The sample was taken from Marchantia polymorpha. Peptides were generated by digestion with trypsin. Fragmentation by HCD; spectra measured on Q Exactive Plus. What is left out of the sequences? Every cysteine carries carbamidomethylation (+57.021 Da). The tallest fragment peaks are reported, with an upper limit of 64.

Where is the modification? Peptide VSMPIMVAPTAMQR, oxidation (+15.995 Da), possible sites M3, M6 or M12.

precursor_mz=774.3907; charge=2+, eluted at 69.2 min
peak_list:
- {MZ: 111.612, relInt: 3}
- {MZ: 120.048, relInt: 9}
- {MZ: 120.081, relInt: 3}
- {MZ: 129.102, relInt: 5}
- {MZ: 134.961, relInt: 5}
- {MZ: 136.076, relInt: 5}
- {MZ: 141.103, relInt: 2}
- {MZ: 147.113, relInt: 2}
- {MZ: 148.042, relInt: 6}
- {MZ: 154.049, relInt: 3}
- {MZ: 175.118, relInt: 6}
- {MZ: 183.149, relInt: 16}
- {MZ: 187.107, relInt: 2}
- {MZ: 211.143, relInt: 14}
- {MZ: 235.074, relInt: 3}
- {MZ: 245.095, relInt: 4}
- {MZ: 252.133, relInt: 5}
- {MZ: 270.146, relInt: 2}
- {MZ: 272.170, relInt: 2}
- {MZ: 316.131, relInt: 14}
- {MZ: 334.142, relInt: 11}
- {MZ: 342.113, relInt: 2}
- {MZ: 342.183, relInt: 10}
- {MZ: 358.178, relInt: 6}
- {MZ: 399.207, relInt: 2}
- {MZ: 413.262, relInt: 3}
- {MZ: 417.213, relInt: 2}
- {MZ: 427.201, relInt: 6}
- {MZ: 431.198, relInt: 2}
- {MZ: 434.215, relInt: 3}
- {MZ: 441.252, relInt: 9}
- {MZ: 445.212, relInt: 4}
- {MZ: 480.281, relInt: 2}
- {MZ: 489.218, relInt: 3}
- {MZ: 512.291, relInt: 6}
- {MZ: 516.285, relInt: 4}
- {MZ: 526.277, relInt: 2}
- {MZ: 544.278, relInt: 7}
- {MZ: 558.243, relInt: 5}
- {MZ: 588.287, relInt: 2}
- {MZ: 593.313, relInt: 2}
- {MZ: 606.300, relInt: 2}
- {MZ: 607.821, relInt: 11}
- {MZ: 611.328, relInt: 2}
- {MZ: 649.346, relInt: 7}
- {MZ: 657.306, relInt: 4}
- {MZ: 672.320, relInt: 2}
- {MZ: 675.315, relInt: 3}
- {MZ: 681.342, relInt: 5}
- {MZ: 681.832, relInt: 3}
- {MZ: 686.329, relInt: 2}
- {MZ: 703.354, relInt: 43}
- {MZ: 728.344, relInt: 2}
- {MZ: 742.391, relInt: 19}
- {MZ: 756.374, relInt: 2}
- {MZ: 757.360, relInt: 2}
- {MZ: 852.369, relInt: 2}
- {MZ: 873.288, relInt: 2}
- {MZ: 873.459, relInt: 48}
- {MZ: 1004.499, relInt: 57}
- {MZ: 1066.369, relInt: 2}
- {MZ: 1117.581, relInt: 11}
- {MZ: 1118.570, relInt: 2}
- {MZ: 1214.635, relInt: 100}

Ion(s) y11++ at 607.821, y9 at 1004.499 and y11 at 1214.635: match for M3, no match for M6. With the modification on M3 there is a fit to y8 at 873.459, y9 at 1004.499 and y11 at 1214.635; with it on M12 there is not. Site: M3. Peptide: VSM(ox)PIMVAPTAMQR.

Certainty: firm
Labelled peaks: 175.118 is y1, 183.149 is PI-CO internal, 187.107 is b2, 211.143 is PI internal, 235.074 is SM(ox) internal, 245.095 is M(ox)P internal, 270.146 is b3-CH4SO, 316.131 is b3-H2O, 334.142 is b3, 342.183 is PIM internal, 358.178 is M(ox)PI internal, 399.207 is MVAP internal, 431.198 is b4, 434.215 is y3, 441.252 is PIMV internal, 445.212 is SM(ox)PI internal, 480.281 is b5-CH4SO, 489.218 is M(ox)PIM internal, 512.291 is PIMVA internal, 516.285 is a5, 544.278 is b5, 588.287 is y5-H2O, 606.300 is y5, 607.821 is y11++, 657.306 is b6-H2O, 675.315 is b6, 681.342 is y12++, 686.329 is y6-NH3, 703.354 is y6, 742.391 is parent-CH4SO++, 756.374 is b7-H2O, 757.360 is y7-NH3, 873.459 is y8, 1004.499 is y9, 1117.581 is y10, 1214.635 is y11